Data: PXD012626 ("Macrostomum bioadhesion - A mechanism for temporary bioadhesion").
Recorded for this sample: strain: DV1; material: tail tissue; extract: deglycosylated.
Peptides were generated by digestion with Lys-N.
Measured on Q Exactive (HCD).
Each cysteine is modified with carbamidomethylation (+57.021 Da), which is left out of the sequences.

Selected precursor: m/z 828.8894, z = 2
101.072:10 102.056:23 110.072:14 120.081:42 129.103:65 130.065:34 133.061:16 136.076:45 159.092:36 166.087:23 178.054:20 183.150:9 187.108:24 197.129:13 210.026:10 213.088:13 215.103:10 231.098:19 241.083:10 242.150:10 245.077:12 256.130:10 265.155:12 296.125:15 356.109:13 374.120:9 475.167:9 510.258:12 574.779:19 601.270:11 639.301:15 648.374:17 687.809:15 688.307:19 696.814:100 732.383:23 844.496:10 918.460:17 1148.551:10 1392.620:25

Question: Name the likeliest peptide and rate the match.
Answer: KFRNGEWTEEDVF
Est. probability: 99%

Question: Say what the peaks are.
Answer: E immonium (102.056) | F immonium (120.081) | W immonium (159.092) | y1 (166.087) | internal DV-CO (187.108) | internal TE-H2O (213.088) | internal DV (215.103) | internal TE (231.098) | internal ED (245.077) | y2 (265.155) | internal EED-H2O (356.109) | internal EED (374.120) | internal TEED (475.167) | b8^2 (510.258) | b9^2 (574.779) | b10^2 (639.301) | b11-H2O^2 (687.809) | b11-NH3^2 (688.307) | b11^2 (696.814) | b6 (732.383) | b7 (918.460) | b9 (1148.551) | b11 (1392.620)

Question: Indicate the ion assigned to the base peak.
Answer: The annotation at m/z 696.814 is b11^2, which stands for the first 11 residues (KFRNGEWTEED), charge 2+.

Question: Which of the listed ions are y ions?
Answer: y1 and y2.

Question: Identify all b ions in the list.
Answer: b6, b7, b8, b9, b10 and b11.

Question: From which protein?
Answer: HECT domain-containing protein (A0A1I8IK39), residues 1477 to 1489; the same sequence is also encoded elsewhere (other genes: 1).